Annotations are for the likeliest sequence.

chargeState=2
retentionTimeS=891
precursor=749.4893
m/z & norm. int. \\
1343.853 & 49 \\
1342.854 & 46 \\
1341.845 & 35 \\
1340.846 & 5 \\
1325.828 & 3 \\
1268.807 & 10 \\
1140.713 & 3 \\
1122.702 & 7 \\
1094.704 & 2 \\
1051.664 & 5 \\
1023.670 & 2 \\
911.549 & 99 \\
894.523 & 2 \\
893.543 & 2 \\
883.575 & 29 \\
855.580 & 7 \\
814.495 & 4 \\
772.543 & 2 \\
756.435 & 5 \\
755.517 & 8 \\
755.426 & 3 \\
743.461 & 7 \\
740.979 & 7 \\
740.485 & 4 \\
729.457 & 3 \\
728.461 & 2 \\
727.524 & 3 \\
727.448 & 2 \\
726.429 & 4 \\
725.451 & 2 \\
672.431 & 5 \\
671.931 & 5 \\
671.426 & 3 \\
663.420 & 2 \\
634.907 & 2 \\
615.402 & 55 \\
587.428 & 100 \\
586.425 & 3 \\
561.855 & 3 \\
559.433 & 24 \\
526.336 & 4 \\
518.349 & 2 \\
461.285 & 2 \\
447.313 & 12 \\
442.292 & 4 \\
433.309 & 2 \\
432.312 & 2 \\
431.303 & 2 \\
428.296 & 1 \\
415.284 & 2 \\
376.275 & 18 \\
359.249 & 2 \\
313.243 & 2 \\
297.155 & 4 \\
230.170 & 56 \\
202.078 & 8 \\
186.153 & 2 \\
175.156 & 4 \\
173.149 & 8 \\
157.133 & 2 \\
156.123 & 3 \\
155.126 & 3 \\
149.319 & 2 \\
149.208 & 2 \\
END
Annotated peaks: 376.275 y1 +K(+229.16), 447.313 y2 +A, 518.349 y3 +A, 615.402 y4 +P, 743.461 y5 +Q, 814.495 y6 +A, 911.549 y7 +P, 587.428 b1 +(+229.16)-K(+229.16), 755.517 b3 +PA, 883.575 b4 +Q, 442.292 b4²⁺, 1051.664 b6 +PA, 526.336 b6²⁺, 1122.702 b7 +A, 561.855 b7²⁺, 359.249 y1-NH3, 726.429 y5-NH3, 894.523 y7-NH3, 559.433 a1, 727.524 a3, 855.580 a4, 1023.670 a6, 1094.704 a7, 740.485 precursor-H2O²⁺, 740.979 precursor-NH3²⁺, 297.155 internal PAQ, 230.170 intact tag
Assignment: (+229.16)-K(+229.16)PAQPAAK(+229.16), probability 0.99
Molecular formula: C60[13C]12H123N14[15N]3O16; Calculated monoisotopic mass: 1496.9647 Da; Error: -0.5 ppm; Explained intensity: 66%; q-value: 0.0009; Protein match: Uncharacterized protein (EU348_17480, A0A411DRC1); Order not fixed by the main ion series: none

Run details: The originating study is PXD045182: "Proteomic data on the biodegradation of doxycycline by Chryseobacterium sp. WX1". The sample was sourced from Chryseobacterium sp. P567. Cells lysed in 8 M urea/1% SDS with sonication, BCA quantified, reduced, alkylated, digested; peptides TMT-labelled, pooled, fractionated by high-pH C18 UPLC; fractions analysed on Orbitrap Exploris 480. Proteins were proteolysed with trypsin. The instrument in this experiment was Orbitrap Exploris 480; ions were fragmented by HCD.